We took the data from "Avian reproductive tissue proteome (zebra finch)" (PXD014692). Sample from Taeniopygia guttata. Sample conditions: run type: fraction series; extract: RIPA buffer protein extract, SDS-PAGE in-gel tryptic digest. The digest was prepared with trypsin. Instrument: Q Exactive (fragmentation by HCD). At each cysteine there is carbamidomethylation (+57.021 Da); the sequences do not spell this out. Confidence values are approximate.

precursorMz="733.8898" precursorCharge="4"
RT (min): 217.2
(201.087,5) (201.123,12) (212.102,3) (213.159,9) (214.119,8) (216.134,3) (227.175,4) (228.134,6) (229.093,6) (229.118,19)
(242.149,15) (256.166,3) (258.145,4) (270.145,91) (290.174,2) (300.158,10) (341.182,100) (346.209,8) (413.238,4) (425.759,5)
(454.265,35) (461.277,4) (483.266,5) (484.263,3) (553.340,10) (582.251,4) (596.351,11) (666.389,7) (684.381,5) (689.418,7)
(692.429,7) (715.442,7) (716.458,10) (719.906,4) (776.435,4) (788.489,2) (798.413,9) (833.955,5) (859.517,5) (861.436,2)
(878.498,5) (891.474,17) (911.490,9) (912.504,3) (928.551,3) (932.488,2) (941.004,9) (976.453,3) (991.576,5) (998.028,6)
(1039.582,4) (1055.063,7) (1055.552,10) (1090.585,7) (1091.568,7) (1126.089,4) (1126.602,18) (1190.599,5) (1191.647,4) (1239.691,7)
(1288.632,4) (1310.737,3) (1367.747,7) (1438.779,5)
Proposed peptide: [Formyl]-VAAALVEAANNVDDLAGALSKLSDLHAQK
Certainty: 90%
Calculated mass: 2931.5302 Da; Error: -0.0 ppm; Explained intensity: 78%; Neutral mass: 2931.530 Da
Interpreted peaks: [(201.087, "int EA"), (201.123, "int LS"), (213.159, "int LV"), (214.119, "int NV"), (216.134, "int SK"), (229.093, "int NN"), (229.118, "int VE"), (242.149, "a3"), (256.166, "int AAL"), (258.145, "y2-NH3"), (270.145, "b3"), (341.182, "b4"), (346.209, "y3"), (413.238, "int ALVE"), (454.265, "b5"), (483.266, "y4"), (553.340, "b6"), (596.351, "y5"), (684.381, "y13^2+"), (719.906, "y14^2+"), (776.435, "y15^2+"), (798.413, "y7"), (833.955, "y16^2+"), (891.474, "y17^2+"), (911.490, "y8"), (932.488, "y18-NH3^2+"), (941.004, "y18^2+"), (998.028, "y19^2+"), (1039.582, "y9"), (1055.063, "y20^2+"), (1090.585, "y21^2+"), (1126.089, "y22^2+"), (1126.602, "y10"), (1190.599, "y23^2+"), (1239.691, "y11"), (1310.737, "y12"), (1367.747, "y13"), (1438.779, "y14")]